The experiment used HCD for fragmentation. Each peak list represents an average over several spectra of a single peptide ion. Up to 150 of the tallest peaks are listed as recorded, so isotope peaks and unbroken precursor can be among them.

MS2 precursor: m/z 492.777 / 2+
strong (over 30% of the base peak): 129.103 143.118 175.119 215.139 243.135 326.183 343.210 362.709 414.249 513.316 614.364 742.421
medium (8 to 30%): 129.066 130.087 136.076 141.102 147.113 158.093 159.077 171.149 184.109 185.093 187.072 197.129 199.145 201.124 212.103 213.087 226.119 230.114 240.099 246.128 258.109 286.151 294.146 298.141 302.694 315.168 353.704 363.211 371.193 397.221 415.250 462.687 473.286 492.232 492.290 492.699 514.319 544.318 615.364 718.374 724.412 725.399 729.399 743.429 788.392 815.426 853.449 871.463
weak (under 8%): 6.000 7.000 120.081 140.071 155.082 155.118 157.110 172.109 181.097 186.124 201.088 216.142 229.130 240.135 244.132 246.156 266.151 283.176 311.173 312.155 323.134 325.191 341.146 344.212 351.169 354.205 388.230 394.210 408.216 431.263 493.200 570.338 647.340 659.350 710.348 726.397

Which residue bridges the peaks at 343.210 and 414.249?
The step is 71.039; alanine (A) has residue mass 71.037 and matches it.

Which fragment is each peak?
[(175.119, "y1 +R"), (246.156, "y2 +A"), (343.210, "y3 +P"), (414.249, "y4 +A"), (513.316, "y5 +V"), (614.364, "y6 +T"), (742.421, "y7 +Q"), (871.463, "y8 +E"), (243.135, "b2 +LE"), (371.193, "b3 +Q"), (157.110, "y1-H2O"), (158.093, "y1-NH3"), (229.130, "y2-NH3"), (326.183, "y3-NH3"), (397.221, "y4-NH3"), (724.412, "y7-H2O"), (725.399, "y7-NH3"), (362.709, "y7-H2O²⁺"), (853.449, "y8-H2O"), (215.139, "a2"), (201.124, "internal-TV"), (212.103, "internal-QT-H2O"), (230.114, "internal-QT"), (240.099, "internal-EQ-H2O"), (240.135, "internal-APA"), (258.109, "internal-EQ"), (216.142, "a2 13C"), (344.212, "y3 13C"), (363.211, "y7-H2O²⁺ 13C"), (415.250, "y4 13C"), (514.319, "y5 13C"), (615.364, "y6 13C"), (726.397, "y7-NH3 13C"), (743.429, "y7 13C")]

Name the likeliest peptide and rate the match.
1. LEQTVAPAR, 99%

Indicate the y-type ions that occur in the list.
y1, y2, y3, y4, y5, y6, y7 and y8.